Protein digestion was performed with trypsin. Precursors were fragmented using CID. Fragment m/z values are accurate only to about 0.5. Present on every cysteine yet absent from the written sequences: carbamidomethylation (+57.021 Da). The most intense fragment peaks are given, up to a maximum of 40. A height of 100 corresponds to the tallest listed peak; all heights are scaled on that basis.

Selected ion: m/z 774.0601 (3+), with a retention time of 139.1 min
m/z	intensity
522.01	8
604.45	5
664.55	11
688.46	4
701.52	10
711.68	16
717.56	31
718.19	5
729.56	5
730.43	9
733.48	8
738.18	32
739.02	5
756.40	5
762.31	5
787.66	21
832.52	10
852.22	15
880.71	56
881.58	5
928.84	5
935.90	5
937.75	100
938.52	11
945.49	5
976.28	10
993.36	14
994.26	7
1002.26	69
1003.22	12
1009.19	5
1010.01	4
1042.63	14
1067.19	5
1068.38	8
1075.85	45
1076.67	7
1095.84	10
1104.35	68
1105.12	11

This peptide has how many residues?
Peptide length = 19 residues.

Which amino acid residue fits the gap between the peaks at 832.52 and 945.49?
The gap comes to 112.97. The residue that fits is leucine or isoleucine (L/I), residue mass 113.08.

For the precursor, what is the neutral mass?
Mass (neutral) 2319.158 Da, computed as (m/z − 1.00728) × 3.

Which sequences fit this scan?
LGFENGEVFREPLVEFFYK [99%]

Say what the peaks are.
522.01 -> y(8)++; 604.45 -> y(4); 664.55 -> y(10)++; 688.46 -> b(12)++; 717.56 -> y(17)+++; 730.43 -> b(7)-NH3 or y(18)-H2O+++; 733.48 -> y(5); 738.18 -> y(11)++; 787.66 -> y(12)++; 832.52 -> y(6); 852.22 -> y(13)++; 880.71 -> y(14)++; 937.75 -> y(15)++; 945.49 -> y(7); 993.36 -> b(9) or y(16)-H2O++; 1002.26 -> y(16)++; 1042.63 -> y(8); 1075.85 -> y(17)++; 1104.35 -> y(18)++

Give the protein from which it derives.
Phosphoribosylaminoimidazole-succinocarboxamide synthase (purC, A6QFS5), residues 102 to 120.

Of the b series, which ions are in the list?
b12.